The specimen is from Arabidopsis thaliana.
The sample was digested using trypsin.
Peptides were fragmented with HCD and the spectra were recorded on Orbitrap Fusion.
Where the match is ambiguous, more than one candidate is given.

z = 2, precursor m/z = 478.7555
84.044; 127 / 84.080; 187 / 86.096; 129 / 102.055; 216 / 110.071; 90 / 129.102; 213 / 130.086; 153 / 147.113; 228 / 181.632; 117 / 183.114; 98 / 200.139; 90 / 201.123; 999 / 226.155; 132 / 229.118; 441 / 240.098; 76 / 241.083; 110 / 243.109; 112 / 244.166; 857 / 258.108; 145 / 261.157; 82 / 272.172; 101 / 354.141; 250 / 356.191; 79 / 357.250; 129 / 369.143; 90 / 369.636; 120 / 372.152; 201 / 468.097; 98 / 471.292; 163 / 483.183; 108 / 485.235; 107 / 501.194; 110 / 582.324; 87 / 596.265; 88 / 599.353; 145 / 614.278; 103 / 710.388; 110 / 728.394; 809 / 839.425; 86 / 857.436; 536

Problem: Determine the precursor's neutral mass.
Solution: (m/z − 1.00728) × 2 = 955.496 Da.

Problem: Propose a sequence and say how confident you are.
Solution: VEEQNLPK (secure, 99%)

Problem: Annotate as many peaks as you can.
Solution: 84.044 [Imm-E-H2O], 84.080 [Imm-K-NH3], 86.096 [Imm-L/I], 102.055 [Imm-E], 129.102 [y1-H2O], 130.086 [y1-NH3], 147.113 [y1], 201.123 [a2], 226.155 [y2-H2O], 229.118 [b2], 240.098 [int EQ-H2O], 243.109 [int QN], 244.166 [y2], 258.108 [int EQ], 354.141 [int EQN-H2O], 356.191 [y6-NH3^2], 357.250 [y3], 372.152 [int EQN], 471.292 [y4], 485.235 [int EQNL], 501.194 [int EEQN], 582.324 [y5-NH3], 599.353 [y5], 710.388 [y6-H2O], 728.394 [y6], 839.425 [y7-H2O], 857.436 [y7]

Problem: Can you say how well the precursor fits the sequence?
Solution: Calculated m/z: 478.7560; error: -1.1 ppm.

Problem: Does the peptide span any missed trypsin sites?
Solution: There are none.

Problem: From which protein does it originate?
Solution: Mevalonate kinase (At5g27450, P46086), residues 100 to 107.

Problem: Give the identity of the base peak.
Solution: The m/z 201.123 peak is a2, meaning the first 2 residues (VE), charge 1+, minus CO.